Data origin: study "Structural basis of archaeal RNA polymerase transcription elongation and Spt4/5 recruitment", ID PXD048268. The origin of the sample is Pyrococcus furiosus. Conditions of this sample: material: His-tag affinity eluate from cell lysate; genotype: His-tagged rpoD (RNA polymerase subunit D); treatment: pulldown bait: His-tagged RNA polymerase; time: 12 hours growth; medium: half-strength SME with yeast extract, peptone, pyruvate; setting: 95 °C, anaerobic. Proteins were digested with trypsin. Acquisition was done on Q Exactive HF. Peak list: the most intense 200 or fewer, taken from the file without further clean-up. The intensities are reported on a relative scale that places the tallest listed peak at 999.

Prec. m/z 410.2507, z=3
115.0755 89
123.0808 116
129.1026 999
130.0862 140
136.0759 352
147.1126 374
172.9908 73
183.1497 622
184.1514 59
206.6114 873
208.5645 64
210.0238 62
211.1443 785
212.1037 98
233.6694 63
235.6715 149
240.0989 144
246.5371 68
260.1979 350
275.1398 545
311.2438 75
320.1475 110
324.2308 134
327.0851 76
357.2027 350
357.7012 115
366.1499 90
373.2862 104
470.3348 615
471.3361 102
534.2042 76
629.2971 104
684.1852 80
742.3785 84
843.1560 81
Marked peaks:
  147.1126 y1 +K
  260.1979 y2 +L
  373.2862 y3 +L
  470.3348 y4 +P
  235.6715 y4²⁺
  275.1398 b4²⁺
  129.1026 y1-H2O
  130.0862 y1-NH3
  240.0989 b2-H2O
  629.2971 b5-NH3
  742.3785 b6-NH3
  324.2308 int. IPL
  136.0759 Imm-Y
  471.3361 y4+i
First choice: QEYKPIPLLK - almost certain
Mods: none | Molecular formula: C59H97N13O15 | Monoisotopic mass: 1227.7227 Da | Precursor mass error: +6.1 ppm | Intensity explained: 51% | Bonds covered: 5 of 9 | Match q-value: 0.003 | Protein's organism: Pyrococcus furiosus